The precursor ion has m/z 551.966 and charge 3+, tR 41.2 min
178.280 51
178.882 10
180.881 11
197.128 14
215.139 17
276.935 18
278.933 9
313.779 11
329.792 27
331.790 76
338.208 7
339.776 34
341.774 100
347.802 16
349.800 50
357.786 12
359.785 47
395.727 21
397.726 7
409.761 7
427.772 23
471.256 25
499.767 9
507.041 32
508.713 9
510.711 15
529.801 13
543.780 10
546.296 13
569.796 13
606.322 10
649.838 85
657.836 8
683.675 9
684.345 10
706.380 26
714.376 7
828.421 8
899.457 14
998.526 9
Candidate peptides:
#1 EIISNVVASQIESHK, high, 90%
Modified residues: none; Calculated mass: 1652.8733 Da; Intensity explained: 24%; Bond coverage: 6 of 14; Protein: tRNA N6-adenosine threonylcarbamoyltransferase (tsaD, O05518); Organism: Bacillus subtilis; Neutral mass: 1652.876 Da; Order not fixed by the main ion series: E1-I2, N5-V6, S9-K15
Assignments: 215.139 a2+ | 338.208 b3-H2O+ | 471.256 y13+++ | 499.767 y9++ | 606.322 y11++ | 649.838 y12++ | 706.380 y13++ | 828.421 y7+ | 899.457 y8+ | 998.526 y9+

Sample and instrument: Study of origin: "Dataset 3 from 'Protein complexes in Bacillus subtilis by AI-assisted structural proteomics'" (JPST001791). This sample is of Bacillus subtilis subsp. subtilis str. 168 origin. Sample details: strain: 168; material: cells, soluble proteome; treatment: in-cell crosslinking with DSSO; extract: crosslinked peptides enriched by cation exchange and size exclusion chromatography. Digestion protease: trypsin. Spectrometer: Orbitrap Fusion Lumos.